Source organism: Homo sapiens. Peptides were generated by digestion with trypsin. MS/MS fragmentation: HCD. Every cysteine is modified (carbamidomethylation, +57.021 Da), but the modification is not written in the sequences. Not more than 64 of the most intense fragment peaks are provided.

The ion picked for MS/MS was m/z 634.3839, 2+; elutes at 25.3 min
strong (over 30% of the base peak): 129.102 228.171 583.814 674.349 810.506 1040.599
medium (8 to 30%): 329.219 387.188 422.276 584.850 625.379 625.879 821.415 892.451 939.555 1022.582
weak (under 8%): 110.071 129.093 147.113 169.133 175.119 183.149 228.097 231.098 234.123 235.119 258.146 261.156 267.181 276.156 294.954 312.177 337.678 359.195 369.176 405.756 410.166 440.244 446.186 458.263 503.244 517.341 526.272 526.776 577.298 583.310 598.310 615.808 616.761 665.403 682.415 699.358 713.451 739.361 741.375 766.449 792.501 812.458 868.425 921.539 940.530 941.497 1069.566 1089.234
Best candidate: VKTEPPVKLEK [0.99]
Monoisotopic mass: 1266.7547 Da | Bonds covered: 8 of 10 | Protein's organism: Homo sapiens | Neutral mass: 1266.753 Da | Order not fixed by the main ion series: P6-V7, K8-L9
What each peak is:
  129.102 y1-H2O
  147.113 y1
  228.171 b2
  231.098 internal-TE
  258.146 y2-H2O
  276.156 y2
  329.219 b3
  359.195 internal-KTE
  405.756 y7²⁺
  422.276 internal-PPVK
  440.244 b4-H2O
  458.263 b4
  517.341 y4
  584.850 y10²⁺
  625.379 precursor-H2O²⁺
  625.879 precursor-NH3²⁺
  713.451 y6
  792.501 y7-H2O
  810.506 y7
  921.539 y8-H2O
  939.555 y8
  1022.582 y9-H2O
  1040.599 y9
Another precursor seems to contribute: GSTEAFPHQHR, 2+, precursor 633.80. Ions: y1 175.119, y2 312.177, b5 446.186, y4 577.298, y5 674.349, y6 821.415, y7 892.451